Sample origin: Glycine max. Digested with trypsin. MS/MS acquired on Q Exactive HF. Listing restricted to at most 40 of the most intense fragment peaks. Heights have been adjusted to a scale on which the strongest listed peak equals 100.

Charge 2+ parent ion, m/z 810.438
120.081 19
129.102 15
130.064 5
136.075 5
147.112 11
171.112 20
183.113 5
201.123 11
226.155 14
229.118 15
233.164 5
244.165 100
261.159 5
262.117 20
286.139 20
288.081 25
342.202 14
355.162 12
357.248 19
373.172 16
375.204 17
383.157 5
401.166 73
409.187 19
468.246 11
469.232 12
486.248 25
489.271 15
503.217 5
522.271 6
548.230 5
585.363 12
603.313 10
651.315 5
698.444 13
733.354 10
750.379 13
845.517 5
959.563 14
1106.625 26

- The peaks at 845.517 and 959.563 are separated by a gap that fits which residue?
  The peaks are 114.046 apart, matching asparagine (N) with residue mass 114.043.

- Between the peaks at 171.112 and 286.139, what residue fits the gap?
  Taking the difference yields 115.027, in agreement with aspartate (D), residue mass 115.027.

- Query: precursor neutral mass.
  1618.861 Da, found by subtracting 1.00728 from the m/z and multiplying the difference by 2.

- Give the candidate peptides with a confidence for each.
  - LGDDIFNFIVEIPK [99%]

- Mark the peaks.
  F immonium = 120.081 | y(1)-H2O = 129.102 | y(1) = 147.112 | b(2) = 171.112 | internal-DI-CO = 201.123 | y(2)-H2O = 226.155 | internal-DI = 229.118 | internal-IF-CO = 233.164 | y(2) = 244.165 | internal-IF = 261.159 | internal-FN = 262.117 | b(3) = 286.139 | internal-GDD = 288.081 | internal-IVE = 342.202 | y(3) = 357.248 | a(4) = 373.172 | internal-IFN = 375.204 | b(4)-H2O = 383.157 | b(4) = 401.166 | internal-FNF = 409.187 | internal-FIVE = 489.271 | internal-IFNF = 522.271 | y(5) = 585.363 | y(6) = 698.444 | y(7) = 845.517 | y(8) = 959.563 | y(9) = 1106.625

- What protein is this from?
  inorganic diphosphatase (LOC100798544, I1M2J1), residues 88 to 101 (shared; other genes: 1).

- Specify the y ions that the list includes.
  y1, y2, y3, y5, y6, y7, y8 and y9.

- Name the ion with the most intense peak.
  You are looking at y(2) at m/z 244.165, which corresponds to the last 2 residues (PK), charge 1+.

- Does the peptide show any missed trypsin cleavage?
  Count: 0.